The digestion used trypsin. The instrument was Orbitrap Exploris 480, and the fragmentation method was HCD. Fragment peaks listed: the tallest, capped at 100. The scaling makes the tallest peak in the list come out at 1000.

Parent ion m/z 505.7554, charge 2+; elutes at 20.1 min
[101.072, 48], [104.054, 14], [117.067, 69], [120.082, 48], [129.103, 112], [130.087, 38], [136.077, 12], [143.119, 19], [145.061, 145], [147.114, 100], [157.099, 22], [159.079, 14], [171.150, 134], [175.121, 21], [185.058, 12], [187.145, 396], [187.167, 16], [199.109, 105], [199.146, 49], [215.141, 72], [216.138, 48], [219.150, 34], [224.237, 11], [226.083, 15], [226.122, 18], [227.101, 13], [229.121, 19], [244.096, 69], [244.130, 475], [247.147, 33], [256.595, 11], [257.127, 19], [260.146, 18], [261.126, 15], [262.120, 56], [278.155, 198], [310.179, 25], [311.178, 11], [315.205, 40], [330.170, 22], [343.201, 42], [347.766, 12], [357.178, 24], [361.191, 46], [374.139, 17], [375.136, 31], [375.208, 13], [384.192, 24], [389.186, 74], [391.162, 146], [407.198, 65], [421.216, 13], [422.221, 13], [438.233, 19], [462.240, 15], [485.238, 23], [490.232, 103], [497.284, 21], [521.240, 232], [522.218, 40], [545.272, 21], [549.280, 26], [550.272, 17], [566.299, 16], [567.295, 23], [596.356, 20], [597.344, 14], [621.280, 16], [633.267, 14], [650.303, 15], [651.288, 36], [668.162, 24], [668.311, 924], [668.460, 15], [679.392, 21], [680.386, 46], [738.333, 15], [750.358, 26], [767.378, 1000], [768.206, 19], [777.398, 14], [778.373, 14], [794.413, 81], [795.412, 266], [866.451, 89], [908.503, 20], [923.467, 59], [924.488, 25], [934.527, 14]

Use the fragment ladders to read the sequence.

At charge 2+, a precursor m/z of 505.7554 gives a neutral mass of 1009.496 Da.

y series read C-terminus first; origin at water plus a proton (19.018):
y1 147.114: +128.096 = K
y2 278.155: +131.041 = M
y3 407.198: +129.043 = E
y4 521.240: +114.042 = N
y5 668.311: +147.071 = F
y6 767.378: +99.067 = V
y7 866.451: +99.073 = V
y8 923.467: +57.016 = G
Spacing between the final y ion and MH+: 87.04 = S

Start at 1.007 (a proton) and follow the b series from the N-terminus:
b2 145.061: +144.054 = a gap (could be G + S, in either order)
b3 244.130: +99.069 = V
b4 343.201: +99.071 = V

SGVVFNEMK matches; calculated mass 1009.490 Da.

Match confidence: confident
Labelled peaks:
  104.054 imm M
  117.067 a_2
  120.082 imm F
  129.103 y_1-H2O
  130.087 y_1-NH3
  145.061 b_2
  147.114 y_1
  157.099 internal-GV
  171.150 internal-VV-CO
  199.146 internal-VV
  216.138 a_3
  219.150 internal-VF-CO
  226.083 internal-NE-H2O
  226.122 b_3-H2O
  244.096 internal-NE
  244.130 b_3
  247.147 internal-VF
  260.146 y_2-H2O
  261.126 y_4 2+
  262.120 internal-FN
  278.155 y_2
  315.205 a_4
  343.201 b_4
  361.191 internal-VFN
  375.136 internal-NEM
  384.192 y_6 2+
  389.186 y_3-H2O
  391.162 internal-FNE
  407.198 y_3
  462.240 y_8 2+
  490.232 internal-VFNE
  521.240 y_4
  650.303 y_5-H2O
  651.288 y_5-NH3
  668.311 y_5
  750.358 y_6-NH3
  767.378 y_6
  866.451 y_7
  923.467 y_8